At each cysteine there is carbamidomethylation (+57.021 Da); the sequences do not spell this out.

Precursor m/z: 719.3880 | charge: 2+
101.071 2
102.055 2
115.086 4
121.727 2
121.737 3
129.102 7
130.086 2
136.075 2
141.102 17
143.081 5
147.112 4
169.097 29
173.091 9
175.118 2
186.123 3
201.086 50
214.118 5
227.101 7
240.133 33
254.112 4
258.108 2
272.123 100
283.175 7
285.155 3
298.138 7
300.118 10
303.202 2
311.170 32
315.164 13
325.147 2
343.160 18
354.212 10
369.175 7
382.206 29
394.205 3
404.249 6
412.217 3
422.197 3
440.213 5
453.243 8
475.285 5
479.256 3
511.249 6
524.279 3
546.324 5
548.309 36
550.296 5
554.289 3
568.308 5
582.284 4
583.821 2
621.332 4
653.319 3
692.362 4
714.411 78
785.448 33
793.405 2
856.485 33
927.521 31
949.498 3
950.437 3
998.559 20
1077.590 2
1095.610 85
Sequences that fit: {"AEAAPAAAAPAAATGVK": "99%"}
Chemical formula: C62H104N18O21
Theoretical neutral mass: 1436.7623 Da
Bonds covered: 13 of 16
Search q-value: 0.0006
Neutral mass: 1436.761 Da
Order not fixed by the main ion series: A1-E2, P10-A11, G15-V16
Annotated peaks:
imm(E)	102.06
int. AA-CO	115.09
y1-H2O	129.10
y1-NH3	130.09
int. AP-CO	141.10
int. AA	143.08
y1	147.11
int. AP	169.10
a2	173.09
b2	201.09
int. AAA	214.12
int. AAP	240.13
b3-H2O	254.11
b3	272.12
int. AAAA	285.16
y3	303.20
int. AAPA	311.17
a4	315.16
b4-H2O	325.15
b4	343.16
int. EAAP	369.18
int. PAAAA	382.21
y4	404.25
a5	412.22
b5-H2O	422.20
b5	440.21
y5	475.29
int. PAAAAP	479.26
b6	511.25
y6	546.32
y13(2+)	548.31
a7	554.29
b7	582.28
b8	653.32
y8	714.41
y9	785.45
y10	856.49
y11	927.52
y12	998.56
y13	1095.61

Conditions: Species listed for the study: Dictyostelium discoideum and Salmonella enterica subsp. enterica serovar Typhimurium str. 14028S. Experimental condition: fraction: gel slice 4. Proteins were cut into peptides with trypsin. Fragmentation was carried out by HCD, with Q Exactive as the instrument.